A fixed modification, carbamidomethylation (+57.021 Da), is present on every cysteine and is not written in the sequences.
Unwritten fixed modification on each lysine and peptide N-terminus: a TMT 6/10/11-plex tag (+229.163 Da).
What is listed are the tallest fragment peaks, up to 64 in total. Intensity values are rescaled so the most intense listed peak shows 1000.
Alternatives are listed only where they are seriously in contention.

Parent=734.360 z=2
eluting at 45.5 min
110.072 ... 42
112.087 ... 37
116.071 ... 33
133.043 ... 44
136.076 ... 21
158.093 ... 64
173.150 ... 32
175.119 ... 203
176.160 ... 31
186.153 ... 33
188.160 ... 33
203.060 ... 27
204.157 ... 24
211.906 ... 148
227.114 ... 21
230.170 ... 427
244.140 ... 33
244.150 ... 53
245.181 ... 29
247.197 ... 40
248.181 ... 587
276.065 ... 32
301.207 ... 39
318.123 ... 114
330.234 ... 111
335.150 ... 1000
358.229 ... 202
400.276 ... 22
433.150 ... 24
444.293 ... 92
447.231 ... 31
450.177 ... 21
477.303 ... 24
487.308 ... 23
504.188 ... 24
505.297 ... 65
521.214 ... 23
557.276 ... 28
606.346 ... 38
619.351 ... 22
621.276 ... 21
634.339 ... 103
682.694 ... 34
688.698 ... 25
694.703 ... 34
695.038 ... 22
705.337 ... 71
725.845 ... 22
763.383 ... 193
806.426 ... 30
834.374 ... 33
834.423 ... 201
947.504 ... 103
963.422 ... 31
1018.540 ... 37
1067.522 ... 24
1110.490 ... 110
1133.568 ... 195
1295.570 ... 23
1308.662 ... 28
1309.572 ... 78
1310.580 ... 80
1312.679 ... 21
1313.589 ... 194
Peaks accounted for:
mz,ion
175.12,y1
335.15,y2
450.18,y3
521.21,y4
705.34,y6
834.37,y7
963.42,y8
1110.49,y9
358.23,b1
505.30,b2
634.34,b3
763.38,b4
834.42,b5
947.50,b6
1018.54,b7
1133.57,b8
158.09,y1-NH3
318.12,y2-NH3
433.15,y3-NH3
504.19,y4-NH3
330.23,a1
477.30,a2
606.35,a3
806.43,a5
725.85,parent-NH3^2+
276.07,internal DC
112.09,Imm-R-NH3
133.04,Imm-C(cam)
230.17,tag ion
Assignment: QFEEALADCR
Confidence in the match: 99%
Next best: none
Modified residues: only the fixed ones
Chemical formula: C59[13C]4H99N16[15N]O21S
Share of listed intensity explained: 64%
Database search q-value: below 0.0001
Protein match: Phosphoglycerate kinase (pgk, Q31P73)
Neutral mass: 1466.705 Da

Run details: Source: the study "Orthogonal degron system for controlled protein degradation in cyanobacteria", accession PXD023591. Taxonomy: Synechococcus elongatus PCC 7942 = FACHB-805. The study installs and optimizes an orthogonal degron system for inducible, controlled protein degradation in the cyanobacterium Synechococcus elongatus PCC 7942. Proteome-wide effects were assessed by TMT-labelled quantitative proteomics comparing uninduced cultures with cultures induced for 2 h and 4 h, three replicates each, all multiplexed in one run. Recorded for this sample: strain: PCC 7942; method: TMT labelling, nanoLC-MS/MS Q Exactive HF-X, HCD DDA; mixed conditions: uninduced, 2 h induced, 4 h induced degron system (3 replicates each). The proteins had been digested by trypsin.